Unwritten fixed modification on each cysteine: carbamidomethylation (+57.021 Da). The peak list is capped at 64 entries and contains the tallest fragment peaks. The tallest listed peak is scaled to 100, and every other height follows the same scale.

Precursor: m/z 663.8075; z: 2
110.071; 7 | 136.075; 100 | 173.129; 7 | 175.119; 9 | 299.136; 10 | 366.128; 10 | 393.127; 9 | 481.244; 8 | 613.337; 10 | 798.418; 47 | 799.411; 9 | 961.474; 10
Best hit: SDYYGGAHTTVR (0.90)
Precursor error: +0.3 ppm | Share of listed intensity explained: 86% | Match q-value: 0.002 | Observed mass: 1325.600 Da | Residues the ladder does not order: S1-Y3, G5-A7, H8-V11
Assignments:
110.071; 7 <H immonium> | 136.075; 100 <Y immonium> | 173.129; 7 <n/a> | 175.119; 9 <y1+> | 299.136; 10 <n/a> | 366.128; 10 <b3+> | 393.127; 9 <n/a> | 481.244; 8 <y9++> | 613.337; 10 <y5+> | 798.418; 47 <y8+> | 799.411; 9 <n/a> | 961.474; 10 <y9+>

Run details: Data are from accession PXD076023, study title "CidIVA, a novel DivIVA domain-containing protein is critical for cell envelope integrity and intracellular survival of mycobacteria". Sample conditions: organism: Mycobacterium smegmatis; material: cell lysate immunoprecipitate; treatment: anti-FLAG pull-down; time: 12 h growth. Cleaved with trypsin. Instrument: orbitrap (fragmentation by HCD).